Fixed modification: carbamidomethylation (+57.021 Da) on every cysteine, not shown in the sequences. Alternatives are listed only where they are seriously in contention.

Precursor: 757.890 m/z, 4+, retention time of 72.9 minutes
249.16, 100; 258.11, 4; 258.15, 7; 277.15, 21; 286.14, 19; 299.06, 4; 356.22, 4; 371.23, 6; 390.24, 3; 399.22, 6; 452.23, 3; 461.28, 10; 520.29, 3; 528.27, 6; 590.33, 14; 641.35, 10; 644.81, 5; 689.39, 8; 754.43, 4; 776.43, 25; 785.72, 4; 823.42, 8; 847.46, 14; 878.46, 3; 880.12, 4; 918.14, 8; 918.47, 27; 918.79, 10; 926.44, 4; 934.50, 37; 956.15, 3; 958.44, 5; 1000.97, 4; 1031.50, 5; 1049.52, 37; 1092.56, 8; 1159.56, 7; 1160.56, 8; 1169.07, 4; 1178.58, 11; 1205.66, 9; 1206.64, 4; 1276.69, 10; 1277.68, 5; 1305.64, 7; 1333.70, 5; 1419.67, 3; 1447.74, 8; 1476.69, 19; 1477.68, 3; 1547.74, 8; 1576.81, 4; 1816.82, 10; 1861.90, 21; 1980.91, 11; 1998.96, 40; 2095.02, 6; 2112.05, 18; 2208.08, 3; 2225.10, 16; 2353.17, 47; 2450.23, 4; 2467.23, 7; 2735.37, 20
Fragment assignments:
* 390.24 = y3
* 461.28 = y4
* 590.33 = y5
* 689.39 = y6
* 776.43 = y7
* 847.46 = y8
* 934.50 = y9
* 1049.52 = y10
* 1305.64 = y12
* 1419.67 = y13
* 1476.69 = y14
* 1547.74 = y15
* 1861.90 = y18
* 1998.96 = y19
* 2112.05 = y20
* 2225.10 = y21
* 2467.23 = y23
* 918.14 = y26 3+
* 277.15 = b2
* 2095.02 = b19
* 1031.50 = y10-H2O
* 1159.56 = y11-H2O
* 1160.56 = y11-NH3
* 644.81 = y12-NH3 2+
* 1980.91 = y19-H2O
* 2208.08 = y21-NH3
* 1169.07 = y22-NH3 2+
* 2450.23 = y23-NH3
* 2735.37 = y26-NH3
* 249.16 = a2
* 258.15 = int ASV
* 286.14 = int LN(+0.98)G
* 356.22 = int LIE
* 399.22 = int LN(+0.98)GL
* 452.23 = int IHSN
Sequences that fit: {"YLN(+0.98)GLIELIHSNLAGNQQDSASVEASRK": 0.85}
PTMs: deamidation on N3 | Molecular formula: C129H210N38O46 | Share of listed intensity explained: 69% | Bond coverage: 18 of 27 | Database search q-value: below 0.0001 | Species: Sordaria macrospora | Neutral mass: 3027.531 Da | Residues the ladder does not order: Y1-L2, N3-L5, I6-E7, S11-L13, S26-K28

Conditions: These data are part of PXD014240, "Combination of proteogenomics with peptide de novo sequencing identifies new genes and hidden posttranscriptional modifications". The sample comes from Sordaria macrospora. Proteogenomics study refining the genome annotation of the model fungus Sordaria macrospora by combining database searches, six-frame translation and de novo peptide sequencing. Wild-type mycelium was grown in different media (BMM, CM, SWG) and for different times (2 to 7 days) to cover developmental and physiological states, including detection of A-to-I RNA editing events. Recorded for this sample: strain: R19027 (wild type); genotype: wild type; genome: PRJNA391581; material: mycelium; time: 7 days; medium: BMM liquid medium; method: trypsin digestion, pH 8. Digest: trypsin.